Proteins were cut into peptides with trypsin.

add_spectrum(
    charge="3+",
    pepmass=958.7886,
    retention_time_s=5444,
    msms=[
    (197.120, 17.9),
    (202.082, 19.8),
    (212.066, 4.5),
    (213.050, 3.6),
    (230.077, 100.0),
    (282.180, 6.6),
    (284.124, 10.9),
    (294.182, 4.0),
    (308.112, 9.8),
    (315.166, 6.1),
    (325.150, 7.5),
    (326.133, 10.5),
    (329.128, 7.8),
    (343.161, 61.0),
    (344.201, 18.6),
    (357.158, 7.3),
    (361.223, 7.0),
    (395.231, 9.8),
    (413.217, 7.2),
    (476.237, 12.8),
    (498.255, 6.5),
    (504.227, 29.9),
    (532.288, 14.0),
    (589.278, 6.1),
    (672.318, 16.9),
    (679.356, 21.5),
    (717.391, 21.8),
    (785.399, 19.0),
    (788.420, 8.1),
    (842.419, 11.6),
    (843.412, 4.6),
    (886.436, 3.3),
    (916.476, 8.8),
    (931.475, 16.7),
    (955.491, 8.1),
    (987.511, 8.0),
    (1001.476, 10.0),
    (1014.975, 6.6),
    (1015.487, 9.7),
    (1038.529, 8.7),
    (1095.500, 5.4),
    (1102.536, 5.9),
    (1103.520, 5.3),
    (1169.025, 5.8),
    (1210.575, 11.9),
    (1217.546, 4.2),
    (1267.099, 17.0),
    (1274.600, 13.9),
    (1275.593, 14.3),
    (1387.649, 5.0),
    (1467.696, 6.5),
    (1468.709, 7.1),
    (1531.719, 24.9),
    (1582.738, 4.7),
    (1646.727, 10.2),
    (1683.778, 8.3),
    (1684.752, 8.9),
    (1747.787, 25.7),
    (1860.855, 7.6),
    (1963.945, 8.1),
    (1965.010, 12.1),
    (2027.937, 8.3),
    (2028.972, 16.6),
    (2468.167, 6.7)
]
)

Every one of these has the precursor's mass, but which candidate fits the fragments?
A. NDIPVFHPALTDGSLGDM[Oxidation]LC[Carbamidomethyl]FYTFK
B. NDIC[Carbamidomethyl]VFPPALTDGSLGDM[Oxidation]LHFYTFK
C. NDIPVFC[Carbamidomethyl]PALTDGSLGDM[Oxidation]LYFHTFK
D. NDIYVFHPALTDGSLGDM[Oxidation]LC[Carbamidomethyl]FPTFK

C, i.e. NDIPVFC[Carbamidomethyl]PALTDGSLGDM[Oxidation]LYFHTFK.

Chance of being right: 0.99
Marked peaks: 294.18 -> y2, 395.23 -> y3, 532.29 -> y4, 679.36 -> y5, 842.42 -> y6, 955.49 -> y7, 1102.54 -> y8, 1217.55 -> y9, 1274.60 -> y10, 1387.65 -> y11, 1531.72 -> y13, 1646.73 -> y14, 1747.79 -> y15, 1860.86 -> y16, 2028.97 -> y18, 1014.98 -> y18 2+, 230.08 -> b2, 343.16 -> b3, 212.07 -> b2-H2O, 213.05 -> b2-NH3, 325.15 -> b3-H2O, 326.13 -> b3-NH3, 1210.58 -> b11-H2O, 1582.74 -> b15-H2O, 202.08 -> a2, 315.17 -> a3, 282.18 -> internal PAL, 329.13 -> internal C[Carbamidomethyl]PA, 498.26 -> internal PALTD, 504.23 -> internal PVFC[Carbamidomethyl], 672.32 -> internal PVFC[Carbamidomethyl]PA